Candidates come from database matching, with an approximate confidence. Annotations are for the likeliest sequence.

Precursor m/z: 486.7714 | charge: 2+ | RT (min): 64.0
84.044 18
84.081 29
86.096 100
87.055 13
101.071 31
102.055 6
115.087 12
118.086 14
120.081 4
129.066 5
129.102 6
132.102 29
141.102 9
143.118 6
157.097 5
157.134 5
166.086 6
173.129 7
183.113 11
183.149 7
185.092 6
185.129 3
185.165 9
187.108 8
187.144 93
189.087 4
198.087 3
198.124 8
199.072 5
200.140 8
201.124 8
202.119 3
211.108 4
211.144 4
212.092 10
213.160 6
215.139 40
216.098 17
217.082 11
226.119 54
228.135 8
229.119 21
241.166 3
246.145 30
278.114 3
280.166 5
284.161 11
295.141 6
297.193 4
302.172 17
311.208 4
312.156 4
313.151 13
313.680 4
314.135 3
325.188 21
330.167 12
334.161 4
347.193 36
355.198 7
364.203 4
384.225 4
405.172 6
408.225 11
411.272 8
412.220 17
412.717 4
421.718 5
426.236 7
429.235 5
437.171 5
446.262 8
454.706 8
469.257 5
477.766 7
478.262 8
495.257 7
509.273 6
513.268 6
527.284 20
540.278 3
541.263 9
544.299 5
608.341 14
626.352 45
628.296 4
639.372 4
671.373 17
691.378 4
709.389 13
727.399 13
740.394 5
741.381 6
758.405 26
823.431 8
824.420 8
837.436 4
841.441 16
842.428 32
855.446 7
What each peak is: 84.04 = imm. Q-NH3; 86.10 = imm. L/I; 87.06 = imm. N; 101.07 = imm. Q; 132.10 = y1; 157.10 = internal-SP-CO; 173.13 = internal-LS-CO; 183.11 = internal-LS-H2O; 185.09 = internal-SP; 187.14 = a2; 198.09 = internal-TN-H2O; 198.12 = internal-PQ-CO; 201.12 = internal-LS; 215.14 = b2; 216.10 = internal-TN; 226.12 = internal-PQ; 228.14 = y2-H2O; 229.12 = y2-NH3; 246.15 = y2; 284.16 = b3-H2O; 295.14 = internal-SPQ-H2O; 302.17 = b3; 313.15 = internal-SPQ; 325.19 = internal-PQV; 330.17 = y3-NH3; 347.19 = y3; 412.22 = internal-SPQV; 426.24 = internal-LSPQ; 429.24 = y4-NH3; 446.26 = y4; 477.77 = p-H2O^2+; 478.26 = p-NH3^2+; 509.27 = b5-H2O; 527.28 = b5; 540.28 = internal-PQVTN; 608.34 = b6-H2O; 626.35 = b6; 671.37 = y6; 709.39 = b7-H2O; 727.40 = b7; 740.39 = y7-H2O; 741.38 = y7-NH3; 758.41 = y7; 823.43 = b8-H2O; 824.42 = b8-NH3; 841.44 = b8
First choice: TLSPQVTNL
How sure: almost certain
Lower-ranked matches: none close
Matched intensity: 70%
Protein's organism: Homo sapiens
Observed mass: 971.528 Da
Residues whose order the peaks leave open: T1-L2, P4-Q5

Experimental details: Sample from Homo sapiens. Recorded for this sample: run type: fraction series; strain: SK-N-MC expressing HLA-A*02:01; material: cells; health: Ewing sarcoma; treatment: interferon gamma; dose: 100 IU/mL; time: 24 h; extract: HLA class I peptides (bb7.2 immunoprecipitation); fraction: 7. Enzyme field: none; sample not digested. Spectra were recorded on Orbitrap Fusion using HCD fragmentation.